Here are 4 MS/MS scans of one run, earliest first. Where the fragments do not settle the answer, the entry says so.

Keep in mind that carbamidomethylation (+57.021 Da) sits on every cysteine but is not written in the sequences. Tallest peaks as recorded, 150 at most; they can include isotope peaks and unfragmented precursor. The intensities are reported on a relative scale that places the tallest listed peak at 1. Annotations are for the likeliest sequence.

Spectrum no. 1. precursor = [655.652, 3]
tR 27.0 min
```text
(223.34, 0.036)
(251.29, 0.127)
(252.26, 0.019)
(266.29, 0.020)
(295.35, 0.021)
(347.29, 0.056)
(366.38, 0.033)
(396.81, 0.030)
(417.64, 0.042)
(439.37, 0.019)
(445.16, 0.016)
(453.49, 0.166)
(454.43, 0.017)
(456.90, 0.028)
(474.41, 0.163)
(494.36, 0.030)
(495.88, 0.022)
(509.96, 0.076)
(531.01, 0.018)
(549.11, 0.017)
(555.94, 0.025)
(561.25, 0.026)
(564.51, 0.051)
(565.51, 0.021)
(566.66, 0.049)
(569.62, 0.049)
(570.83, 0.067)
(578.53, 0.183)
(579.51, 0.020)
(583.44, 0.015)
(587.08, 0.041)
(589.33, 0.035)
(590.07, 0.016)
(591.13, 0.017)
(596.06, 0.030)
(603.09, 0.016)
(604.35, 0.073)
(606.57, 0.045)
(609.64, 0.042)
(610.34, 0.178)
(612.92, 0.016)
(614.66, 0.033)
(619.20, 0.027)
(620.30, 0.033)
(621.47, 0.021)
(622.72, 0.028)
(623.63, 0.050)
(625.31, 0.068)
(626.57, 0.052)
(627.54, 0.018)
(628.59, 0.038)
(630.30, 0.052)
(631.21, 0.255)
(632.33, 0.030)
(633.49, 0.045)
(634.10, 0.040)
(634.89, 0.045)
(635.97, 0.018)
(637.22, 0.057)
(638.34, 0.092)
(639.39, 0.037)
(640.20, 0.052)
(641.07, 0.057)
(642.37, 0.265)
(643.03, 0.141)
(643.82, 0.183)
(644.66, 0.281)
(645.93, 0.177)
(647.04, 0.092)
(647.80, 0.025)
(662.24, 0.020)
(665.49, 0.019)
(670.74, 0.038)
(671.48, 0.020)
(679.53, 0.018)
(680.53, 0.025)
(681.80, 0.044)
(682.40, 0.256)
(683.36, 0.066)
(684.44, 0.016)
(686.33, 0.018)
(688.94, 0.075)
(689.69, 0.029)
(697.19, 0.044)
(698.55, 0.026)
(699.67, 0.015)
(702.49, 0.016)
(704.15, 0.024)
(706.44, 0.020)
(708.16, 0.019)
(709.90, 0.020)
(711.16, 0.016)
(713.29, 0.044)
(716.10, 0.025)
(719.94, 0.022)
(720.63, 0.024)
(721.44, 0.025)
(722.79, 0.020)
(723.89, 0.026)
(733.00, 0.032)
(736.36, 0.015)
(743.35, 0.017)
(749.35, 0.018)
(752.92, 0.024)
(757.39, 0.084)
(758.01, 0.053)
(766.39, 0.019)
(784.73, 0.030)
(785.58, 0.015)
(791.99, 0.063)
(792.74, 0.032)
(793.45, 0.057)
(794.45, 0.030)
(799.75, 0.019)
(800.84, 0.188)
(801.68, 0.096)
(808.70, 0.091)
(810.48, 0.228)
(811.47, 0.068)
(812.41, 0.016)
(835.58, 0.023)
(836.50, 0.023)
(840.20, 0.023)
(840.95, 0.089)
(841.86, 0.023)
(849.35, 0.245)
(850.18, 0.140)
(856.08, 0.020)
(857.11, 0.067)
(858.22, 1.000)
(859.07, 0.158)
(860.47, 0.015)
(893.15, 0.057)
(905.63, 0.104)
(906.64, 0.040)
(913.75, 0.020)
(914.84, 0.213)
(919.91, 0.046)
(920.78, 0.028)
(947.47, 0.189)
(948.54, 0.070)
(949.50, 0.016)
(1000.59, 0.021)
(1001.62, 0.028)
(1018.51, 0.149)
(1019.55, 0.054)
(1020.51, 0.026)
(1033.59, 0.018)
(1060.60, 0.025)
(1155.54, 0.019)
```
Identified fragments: 494.36 y(4); 625.31 y(5); 682.40 y(6); 810.48 y(7); 947.47 y(8); 474.41 y(8)^2; 1060.60 y(9); 688.94 y(12)^2; 757.39 y(13)^2; 858.22 y(15)^2; 914.84 y(16)^2; 610.34 y(16)^3; 251.29 b(2); 589.33 b(5); 453.49 b(8)^2; 1018.51 b(9); 578.53 b(10)^2; 642.37 b(11)^2; 347.29 b(3)-18; 800.84 y(14)^2 or b(14)^2; 905.63 y(16)-18^2 or b(8); 683.36 y(6) M+1; 811.47 y(7) M+1; 948.54 y(8) M+1; 1019.55 b(9) M+1
Matches:
  HLNSHMNALHQGMQANR(+6) | near certain

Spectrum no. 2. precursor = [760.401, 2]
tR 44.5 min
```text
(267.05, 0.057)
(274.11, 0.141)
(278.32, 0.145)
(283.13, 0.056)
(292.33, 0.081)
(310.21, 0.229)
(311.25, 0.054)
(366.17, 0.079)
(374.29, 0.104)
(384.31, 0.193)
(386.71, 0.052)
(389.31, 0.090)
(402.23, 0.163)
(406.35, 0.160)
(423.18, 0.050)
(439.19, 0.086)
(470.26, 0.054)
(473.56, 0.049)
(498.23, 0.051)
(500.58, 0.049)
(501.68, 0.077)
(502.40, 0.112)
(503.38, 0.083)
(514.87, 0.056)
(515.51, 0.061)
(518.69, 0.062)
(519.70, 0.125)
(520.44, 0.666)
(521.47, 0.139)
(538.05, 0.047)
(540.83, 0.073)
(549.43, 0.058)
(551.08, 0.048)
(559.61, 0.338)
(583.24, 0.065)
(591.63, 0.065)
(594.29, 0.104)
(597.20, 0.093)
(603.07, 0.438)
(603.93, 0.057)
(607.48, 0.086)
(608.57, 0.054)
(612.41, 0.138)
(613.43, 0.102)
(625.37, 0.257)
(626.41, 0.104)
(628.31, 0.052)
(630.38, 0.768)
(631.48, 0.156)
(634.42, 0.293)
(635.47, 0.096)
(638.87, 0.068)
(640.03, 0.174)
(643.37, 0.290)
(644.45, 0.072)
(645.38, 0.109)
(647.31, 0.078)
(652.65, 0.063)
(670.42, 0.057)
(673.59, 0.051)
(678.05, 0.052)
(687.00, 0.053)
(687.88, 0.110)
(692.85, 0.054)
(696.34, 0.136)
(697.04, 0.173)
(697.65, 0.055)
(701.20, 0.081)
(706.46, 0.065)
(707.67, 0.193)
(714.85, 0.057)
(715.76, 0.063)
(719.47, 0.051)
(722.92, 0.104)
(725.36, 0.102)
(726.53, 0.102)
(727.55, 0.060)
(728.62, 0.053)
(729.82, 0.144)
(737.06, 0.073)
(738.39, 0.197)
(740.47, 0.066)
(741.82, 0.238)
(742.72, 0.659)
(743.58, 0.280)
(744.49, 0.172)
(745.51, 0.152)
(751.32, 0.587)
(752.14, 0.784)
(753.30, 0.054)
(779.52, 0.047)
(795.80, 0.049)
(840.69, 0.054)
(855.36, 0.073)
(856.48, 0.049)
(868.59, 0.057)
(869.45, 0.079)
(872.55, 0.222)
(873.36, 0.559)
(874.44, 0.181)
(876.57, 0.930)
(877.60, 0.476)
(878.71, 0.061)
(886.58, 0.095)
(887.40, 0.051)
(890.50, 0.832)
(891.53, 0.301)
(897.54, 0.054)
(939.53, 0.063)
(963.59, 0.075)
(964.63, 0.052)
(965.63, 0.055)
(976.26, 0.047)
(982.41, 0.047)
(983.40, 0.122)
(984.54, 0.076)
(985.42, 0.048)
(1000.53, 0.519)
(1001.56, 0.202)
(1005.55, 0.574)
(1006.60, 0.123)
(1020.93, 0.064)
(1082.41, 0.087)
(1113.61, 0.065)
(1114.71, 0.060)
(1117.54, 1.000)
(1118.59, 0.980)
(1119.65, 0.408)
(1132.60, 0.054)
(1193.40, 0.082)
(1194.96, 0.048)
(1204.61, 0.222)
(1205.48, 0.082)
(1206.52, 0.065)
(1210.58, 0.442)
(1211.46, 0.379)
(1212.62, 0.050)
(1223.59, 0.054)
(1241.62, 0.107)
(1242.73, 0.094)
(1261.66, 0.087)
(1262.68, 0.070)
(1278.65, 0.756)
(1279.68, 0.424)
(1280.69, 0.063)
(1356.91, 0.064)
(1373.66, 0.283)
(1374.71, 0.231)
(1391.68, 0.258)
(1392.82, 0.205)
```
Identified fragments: nothing assigned
Matches: no confident match

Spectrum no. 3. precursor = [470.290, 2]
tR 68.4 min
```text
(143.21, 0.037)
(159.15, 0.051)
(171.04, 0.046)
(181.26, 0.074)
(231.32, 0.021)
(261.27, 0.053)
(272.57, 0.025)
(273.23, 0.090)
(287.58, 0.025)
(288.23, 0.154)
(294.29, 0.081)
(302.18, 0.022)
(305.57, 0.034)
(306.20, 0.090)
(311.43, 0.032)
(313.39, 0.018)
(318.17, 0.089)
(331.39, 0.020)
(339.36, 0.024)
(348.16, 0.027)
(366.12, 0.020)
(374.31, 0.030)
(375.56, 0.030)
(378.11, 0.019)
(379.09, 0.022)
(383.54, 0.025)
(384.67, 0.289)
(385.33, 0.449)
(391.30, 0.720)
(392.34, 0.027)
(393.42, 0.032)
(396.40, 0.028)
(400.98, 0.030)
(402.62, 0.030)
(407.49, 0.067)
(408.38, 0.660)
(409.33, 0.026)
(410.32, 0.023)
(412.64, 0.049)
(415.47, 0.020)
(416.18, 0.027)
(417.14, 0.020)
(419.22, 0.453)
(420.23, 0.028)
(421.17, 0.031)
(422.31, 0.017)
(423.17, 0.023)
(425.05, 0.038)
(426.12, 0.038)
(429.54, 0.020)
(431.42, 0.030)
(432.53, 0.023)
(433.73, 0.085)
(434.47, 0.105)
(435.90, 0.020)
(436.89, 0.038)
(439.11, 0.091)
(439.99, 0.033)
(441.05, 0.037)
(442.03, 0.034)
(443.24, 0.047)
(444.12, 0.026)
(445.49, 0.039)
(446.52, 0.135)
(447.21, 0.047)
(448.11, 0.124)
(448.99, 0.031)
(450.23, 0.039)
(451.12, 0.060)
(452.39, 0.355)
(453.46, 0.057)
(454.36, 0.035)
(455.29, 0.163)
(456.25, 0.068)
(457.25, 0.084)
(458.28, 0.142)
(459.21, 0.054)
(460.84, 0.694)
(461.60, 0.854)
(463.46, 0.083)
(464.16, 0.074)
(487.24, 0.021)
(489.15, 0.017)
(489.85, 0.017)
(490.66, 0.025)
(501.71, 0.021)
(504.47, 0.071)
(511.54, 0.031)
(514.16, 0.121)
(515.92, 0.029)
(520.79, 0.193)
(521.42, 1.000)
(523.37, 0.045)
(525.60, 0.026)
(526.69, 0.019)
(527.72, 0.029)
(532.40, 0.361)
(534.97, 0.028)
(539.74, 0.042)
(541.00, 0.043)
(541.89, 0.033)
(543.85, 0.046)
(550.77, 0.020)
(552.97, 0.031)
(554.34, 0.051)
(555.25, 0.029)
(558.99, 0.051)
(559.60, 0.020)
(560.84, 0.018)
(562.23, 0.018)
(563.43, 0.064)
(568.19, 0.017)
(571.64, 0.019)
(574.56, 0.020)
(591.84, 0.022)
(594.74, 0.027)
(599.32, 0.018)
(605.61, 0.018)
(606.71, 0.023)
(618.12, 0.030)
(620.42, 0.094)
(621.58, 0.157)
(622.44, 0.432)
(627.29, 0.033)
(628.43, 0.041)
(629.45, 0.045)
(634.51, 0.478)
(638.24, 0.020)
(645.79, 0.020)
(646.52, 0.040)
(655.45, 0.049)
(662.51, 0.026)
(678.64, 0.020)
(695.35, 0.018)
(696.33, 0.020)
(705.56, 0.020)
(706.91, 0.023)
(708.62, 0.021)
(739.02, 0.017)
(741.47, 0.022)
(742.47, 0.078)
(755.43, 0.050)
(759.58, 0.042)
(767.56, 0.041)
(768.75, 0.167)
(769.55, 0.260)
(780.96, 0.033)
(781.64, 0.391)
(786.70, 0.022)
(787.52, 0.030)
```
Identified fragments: 181.26 y(1); 294.29 y(2); 408.38 y(3); 521.42 y(4); 634.51 y(5); 781.64 y(6); 159.15 b(2); 306.20 b(3); 419.22 b(4); 532.40 b(5); 646.52 b(6); 759.58 b(7); 288.23 b(3)-18; 628.43 b(6)-18; 629.45 b(6)-17; 741.47 b(7)-18; 742.47 b(7)-17; 391.30 y(6)^2 or y(3)-17; 461.60 precursor-18^2; 409.33 y(3) M+1; 420.23 b(4) M+1
Matches:
  ASFLLNLR(+6) | near certain

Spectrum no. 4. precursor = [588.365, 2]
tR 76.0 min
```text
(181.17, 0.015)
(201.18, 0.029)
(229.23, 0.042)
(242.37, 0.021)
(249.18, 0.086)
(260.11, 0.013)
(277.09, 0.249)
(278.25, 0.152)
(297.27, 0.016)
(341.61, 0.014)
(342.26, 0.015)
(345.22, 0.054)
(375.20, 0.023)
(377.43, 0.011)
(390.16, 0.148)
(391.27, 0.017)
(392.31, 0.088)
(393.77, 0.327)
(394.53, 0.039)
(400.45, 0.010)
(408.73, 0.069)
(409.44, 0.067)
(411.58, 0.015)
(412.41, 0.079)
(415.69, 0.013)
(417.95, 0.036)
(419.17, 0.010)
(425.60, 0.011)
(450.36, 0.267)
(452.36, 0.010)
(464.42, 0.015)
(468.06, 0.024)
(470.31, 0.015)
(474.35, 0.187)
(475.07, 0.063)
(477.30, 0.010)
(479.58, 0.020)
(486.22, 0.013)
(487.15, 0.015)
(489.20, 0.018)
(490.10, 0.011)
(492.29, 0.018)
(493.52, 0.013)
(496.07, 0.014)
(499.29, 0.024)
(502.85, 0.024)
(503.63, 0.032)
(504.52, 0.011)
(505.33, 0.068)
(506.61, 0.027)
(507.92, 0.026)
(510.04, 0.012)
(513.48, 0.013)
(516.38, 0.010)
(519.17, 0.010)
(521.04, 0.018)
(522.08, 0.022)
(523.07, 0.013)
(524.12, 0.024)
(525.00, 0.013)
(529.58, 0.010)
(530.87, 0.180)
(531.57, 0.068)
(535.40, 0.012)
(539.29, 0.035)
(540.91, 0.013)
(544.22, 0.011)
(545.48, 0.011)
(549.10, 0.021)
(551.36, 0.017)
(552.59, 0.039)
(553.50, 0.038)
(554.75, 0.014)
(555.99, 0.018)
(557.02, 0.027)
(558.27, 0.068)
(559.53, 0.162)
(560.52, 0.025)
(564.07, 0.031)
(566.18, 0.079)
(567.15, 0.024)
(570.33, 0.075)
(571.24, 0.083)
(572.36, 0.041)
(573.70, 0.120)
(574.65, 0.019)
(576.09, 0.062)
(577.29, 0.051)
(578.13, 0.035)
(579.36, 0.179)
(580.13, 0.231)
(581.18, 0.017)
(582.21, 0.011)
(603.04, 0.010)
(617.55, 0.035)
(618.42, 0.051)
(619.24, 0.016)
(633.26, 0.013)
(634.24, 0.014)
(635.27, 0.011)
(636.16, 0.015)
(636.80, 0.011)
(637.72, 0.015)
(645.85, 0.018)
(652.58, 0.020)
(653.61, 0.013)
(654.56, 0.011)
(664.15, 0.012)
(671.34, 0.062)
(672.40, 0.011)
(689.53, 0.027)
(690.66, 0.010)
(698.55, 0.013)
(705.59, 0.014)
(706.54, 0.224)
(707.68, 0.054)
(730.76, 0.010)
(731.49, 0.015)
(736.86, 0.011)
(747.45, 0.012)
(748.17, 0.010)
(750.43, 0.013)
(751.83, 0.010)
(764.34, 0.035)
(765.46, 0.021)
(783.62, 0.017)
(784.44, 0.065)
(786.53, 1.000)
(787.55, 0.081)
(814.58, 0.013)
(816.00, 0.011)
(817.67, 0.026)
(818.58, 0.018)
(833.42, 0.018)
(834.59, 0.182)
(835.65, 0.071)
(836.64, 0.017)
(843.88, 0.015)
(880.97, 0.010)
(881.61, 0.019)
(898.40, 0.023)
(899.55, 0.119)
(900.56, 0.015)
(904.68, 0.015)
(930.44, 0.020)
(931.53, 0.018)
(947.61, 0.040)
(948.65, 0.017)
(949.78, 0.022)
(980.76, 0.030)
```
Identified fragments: 392.31 y(3); 505.33 y(4); 618.42 y(5); 689.53 y(6); 786.53 y(7); 393.77 y(7)^2; 899.55 y(8); 450.36 y(8)^2; 277.09 b(2); 390.16 b(3); 558.27 b(5); 671.34 b(6); 784.44 b(7); 898.40 b(8); 375.20 y(3)-17; 249.18 a(2); 579.36 precursor-18^2; 391.27 b(3) M+1; 619.24 y(5) M+1; 672.40 b(6) M+1; 690.66 y(6) M+1; 787.55 y(7) M+1; 900.56 y(8) M+1
Matches:
  YLLPAILNPR(+6) | near certain

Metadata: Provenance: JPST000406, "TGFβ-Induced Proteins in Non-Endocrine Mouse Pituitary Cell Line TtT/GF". Organism(s): Mus musculus. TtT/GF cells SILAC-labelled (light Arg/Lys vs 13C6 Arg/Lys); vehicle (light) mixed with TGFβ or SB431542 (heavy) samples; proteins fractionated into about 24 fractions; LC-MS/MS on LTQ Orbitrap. The sample: strain: TtT/GF; material: cultured cells; silac mix: vehicle (light) and SB431542 TGFβ receptor I inhibitor (heavy); fraction: fraction 14. Proteins were cut into peptides with trypsin. Data were collected on LTQ Orbitrap. Low-resolution MS/MS; allow 0.5 m/z on fragment masses.